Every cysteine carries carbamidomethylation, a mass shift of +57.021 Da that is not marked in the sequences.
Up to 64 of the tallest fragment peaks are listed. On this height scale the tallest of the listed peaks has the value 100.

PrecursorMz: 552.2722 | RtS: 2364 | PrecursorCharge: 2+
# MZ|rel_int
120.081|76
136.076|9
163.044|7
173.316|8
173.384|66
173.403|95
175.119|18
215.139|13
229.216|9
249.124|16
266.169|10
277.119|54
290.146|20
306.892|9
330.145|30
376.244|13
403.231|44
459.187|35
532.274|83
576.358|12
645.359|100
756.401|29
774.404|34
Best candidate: (-17.03)-QAFELEIDR (99%)
Mods: cyclisation to pyroglutamate on the N-terminus | Chemical formula: C49H74N12O17 | Calculated monoisotopic mass: 1102.5295 Da | Error: +0.3 ppm | Explained intensity: 64% | Cleavages seen: 6 of 8 | Source protein: Transcriptional regulator MraZ (mraZ, A0A0D8FWL5) | Position in protein: 93-101 | Taxon: Ferrimicrobium acidiphilum
Peak identities:
175.119 → y1
290.146 → y2
403.231 → y3
532.274 → y4
645.359 → y5
774.404 → y6
330.145 → b3
459.187 → b4
249.124 → int. FE-CO
277.119 → int. FE
120.081 → imm(F)

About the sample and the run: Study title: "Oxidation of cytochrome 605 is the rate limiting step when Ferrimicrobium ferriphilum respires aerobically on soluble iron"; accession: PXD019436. Source organism: Ferrimicrobium acidiphilum DSM 19497. Conditions of this sample: run type: fraction series; strain: DSM 19497; material: cells; fraction: basic reverse phase fraction 06. Digestion was done with trypsin. Spectra from Orbitrap Fusion, fragmentation method HCD.